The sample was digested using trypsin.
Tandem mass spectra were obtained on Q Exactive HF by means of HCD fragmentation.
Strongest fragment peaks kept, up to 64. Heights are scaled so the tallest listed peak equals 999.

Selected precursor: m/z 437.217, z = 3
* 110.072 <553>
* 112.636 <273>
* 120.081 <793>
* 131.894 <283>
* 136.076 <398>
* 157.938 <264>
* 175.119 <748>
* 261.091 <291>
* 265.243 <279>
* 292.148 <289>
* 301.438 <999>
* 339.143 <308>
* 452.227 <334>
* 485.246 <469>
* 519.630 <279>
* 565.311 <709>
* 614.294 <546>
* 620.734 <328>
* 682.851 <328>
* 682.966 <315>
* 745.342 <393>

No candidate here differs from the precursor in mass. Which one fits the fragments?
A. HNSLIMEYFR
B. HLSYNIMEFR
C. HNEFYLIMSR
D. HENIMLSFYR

A, that is, HNSLIMEYFR.

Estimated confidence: 0.99
Explained peaks: Imm-H (110.07), Imm-F (120.08), Imm-Y (136.08), y1 (175.12), int(ME) (261.09), b3 (339.14), b4 (452.23), y3 (485.25), b5 (565.31), y4 (614.29), y5 (745.34)